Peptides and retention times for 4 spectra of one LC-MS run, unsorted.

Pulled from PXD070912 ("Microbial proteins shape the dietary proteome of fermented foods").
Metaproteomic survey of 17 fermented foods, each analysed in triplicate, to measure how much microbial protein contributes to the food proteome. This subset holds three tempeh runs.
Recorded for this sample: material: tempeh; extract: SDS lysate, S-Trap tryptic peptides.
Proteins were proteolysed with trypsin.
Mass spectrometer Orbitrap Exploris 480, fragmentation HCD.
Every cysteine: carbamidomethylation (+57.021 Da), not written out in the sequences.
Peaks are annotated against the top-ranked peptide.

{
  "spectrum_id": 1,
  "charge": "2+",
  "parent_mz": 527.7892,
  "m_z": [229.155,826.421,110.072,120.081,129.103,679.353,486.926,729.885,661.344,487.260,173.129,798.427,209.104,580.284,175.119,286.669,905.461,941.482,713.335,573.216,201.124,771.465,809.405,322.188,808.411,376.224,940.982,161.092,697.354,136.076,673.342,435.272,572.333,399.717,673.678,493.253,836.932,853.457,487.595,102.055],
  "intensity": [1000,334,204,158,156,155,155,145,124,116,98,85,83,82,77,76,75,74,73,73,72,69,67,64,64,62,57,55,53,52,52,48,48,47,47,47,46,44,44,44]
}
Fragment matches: immonium H at 110.072, immonium F at 120.081, y(2) at 229.155, y(3) at 376.224, b(4) at 493.253, b(5) at 580.284, b(6)-18 at 661.344, b(6) at 679.353, a(7) at 798.427, b(7)-18 at 808.411, b(7) at 826.421, b(8)-18 at 905.461, y(8) at 941.482
Hits: {"INQHSVFPL": 0.99}
RT: 69.0 min

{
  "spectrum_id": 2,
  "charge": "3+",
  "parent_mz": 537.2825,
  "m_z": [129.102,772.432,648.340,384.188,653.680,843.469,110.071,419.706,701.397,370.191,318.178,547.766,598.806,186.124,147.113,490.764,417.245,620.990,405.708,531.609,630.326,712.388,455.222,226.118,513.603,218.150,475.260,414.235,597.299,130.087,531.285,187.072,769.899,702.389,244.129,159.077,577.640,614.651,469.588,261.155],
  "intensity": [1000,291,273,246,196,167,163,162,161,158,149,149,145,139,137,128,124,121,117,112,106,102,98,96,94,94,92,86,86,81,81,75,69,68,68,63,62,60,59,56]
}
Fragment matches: immonium H at 110.071, y(1)-18 at 129.102, y(1)-17 at 130.087, y(1) at 147.113, a(2) at 159.077, b(2) at 187.072, y(2)-17 at 244.129, y(2) at 261.155, y(3) at 318.178, b(7)(2+) at 384.188, b(4) at 414.235, y(4) at 417.245, b(8)(2+) at 419.706, b(9)(2+) at 455.222, y(14)(3+) at 475.260, y(10)(2+) at 490.764, y(15)(3+) at 513.603, prec-17(3+) at 531.609, b(11)(2+) at 547.766, b(12)(2+) at 597.299, y(12)(2+) at 598.806, y(13)(2+) at 648.340, y(7) at 701.397, y(14)(2+) at 712.388, y(15)(2+) at 769.899, y(8) at 772.432, y(9) at 843.469
Hits: {"ADKVTDHAAANVVGNK": 0.99}
RT: 35.4 min

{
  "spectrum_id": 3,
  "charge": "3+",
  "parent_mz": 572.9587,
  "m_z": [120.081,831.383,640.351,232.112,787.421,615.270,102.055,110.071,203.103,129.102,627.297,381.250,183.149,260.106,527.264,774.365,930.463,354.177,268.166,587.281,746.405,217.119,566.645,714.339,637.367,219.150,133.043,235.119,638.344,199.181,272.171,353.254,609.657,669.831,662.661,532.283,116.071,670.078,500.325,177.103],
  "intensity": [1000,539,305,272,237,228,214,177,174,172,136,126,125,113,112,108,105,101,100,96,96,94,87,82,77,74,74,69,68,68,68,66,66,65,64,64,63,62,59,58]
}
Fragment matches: y(1)-18 at 102.055, immonium H at 110.071, immonium F at 120.081, a(1) at 133.043, y(2) at 217.119, a(2) at 232.112, internal HP at 235.119, b(2) at 260.106, internal PIG at 268.166, y(3) at 354.177, internal PIGL at 381.250, b(5) at 527.264, y(5) at 627.297, b(6) at 640.351, y(6) at 774.365, b(7) at 787.421, y(7) at 831.383, y(8) at 930.463
Hits: {"CVPIGLFVGFCIHPT": 0.99}
RT: 119.1 min

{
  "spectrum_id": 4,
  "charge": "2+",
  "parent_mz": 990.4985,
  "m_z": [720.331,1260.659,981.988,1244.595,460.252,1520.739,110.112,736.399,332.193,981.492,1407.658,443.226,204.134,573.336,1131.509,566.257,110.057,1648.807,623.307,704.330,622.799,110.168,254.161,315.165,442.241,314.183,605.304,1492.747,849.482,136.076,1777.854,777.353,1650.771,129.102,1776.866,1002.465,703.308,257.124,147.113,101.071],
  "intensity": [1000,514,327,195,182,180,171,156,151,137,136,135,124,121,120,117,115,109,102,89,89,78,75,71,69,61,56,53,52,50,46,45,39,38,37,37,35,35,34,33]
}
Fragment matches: immonium Q at 101.071, y(1)-18 at 129.102, immonium Y at 136.076, y(1) at 147.113, y(2) at 204.134, b(2) at 254.161, internal QQ at 257.124, y(3)-18 at 314.183, y(3)-17 at 315.165, y(3) at 332.193, y(4)-18 at 442.241, y(4)-17 at 443.226, y(4) at 460.252, b(10)(2+) at 566.257, y(5) at 573.336, b(5) at 605.304, b(11)(2+) at 622.799, b(6)-17 at 703.308, b(12)(2+) at 704.330, b(6) at 720.331, y(6) at 736.399, b(7) at 777.353, y(7) at 849.482, prec-18(2+) at 981.492, prec-17(2+) at 981.988, b(9) at 1002.465, b(10) at 1131.509, b(11) at 1244.595, y(11) at 1260.659, b(12) at 1407.658, a(13) at 1492.747, b(13) at 1520.739, b(14) at 1648.807, b(15) at 1776.866, b(15) isotope at 1777.854
Hits: {"RPSYTN(deam)GPQEIYIQQGK": 0.99}
RT: 55.6 min